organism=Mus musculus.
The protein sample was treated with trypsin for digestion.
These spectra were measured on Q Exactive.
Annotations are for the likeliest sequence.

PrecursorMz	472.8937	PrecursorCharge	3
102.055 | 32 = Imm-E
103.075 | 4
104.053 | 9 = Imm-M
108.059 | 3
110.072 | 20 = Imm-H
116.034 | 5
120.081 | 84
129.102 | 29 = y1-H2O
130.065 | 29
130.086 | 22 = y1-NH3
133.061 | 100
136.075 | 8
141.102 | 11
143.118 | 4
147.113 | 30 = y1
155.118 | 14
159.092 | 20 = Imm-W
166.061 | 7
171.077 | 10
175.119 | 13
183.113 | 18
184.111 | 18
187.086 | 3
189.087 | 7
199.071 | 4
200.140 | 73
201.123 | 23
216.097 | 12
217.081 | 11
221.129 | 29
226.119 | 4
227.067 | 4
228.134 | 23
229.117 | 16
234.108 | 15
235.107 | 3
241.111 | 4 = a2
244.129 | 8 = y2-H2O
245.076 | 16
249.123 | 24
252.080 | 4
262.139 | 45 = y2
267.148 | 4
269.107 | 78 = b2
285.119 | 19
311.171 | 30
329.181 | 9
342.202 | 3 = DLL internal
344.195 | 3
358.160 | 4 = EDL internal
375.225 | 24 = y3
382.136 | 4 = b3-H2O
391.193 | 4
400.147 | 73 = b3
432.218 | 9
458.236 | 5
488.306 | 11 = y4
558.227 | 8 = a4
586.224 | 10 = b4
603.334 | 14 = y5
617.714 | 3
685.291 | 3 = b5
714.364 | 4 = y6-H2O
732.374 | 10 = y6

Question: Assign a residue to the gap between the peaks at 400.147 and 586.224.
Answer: Difference 186.077, in line with tryptophan (W) (residue mass 186.079).

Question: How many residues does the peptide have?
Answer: Residues: 11.

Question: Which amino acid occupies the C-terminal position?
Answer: Lysine, written K.

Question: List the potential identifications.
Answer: MHMWVEDLLDK (99%)

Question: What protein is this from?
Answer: Prenylcysteine oxidase 1 (Pcyox1, Q9CQF9), residues 152 to 162.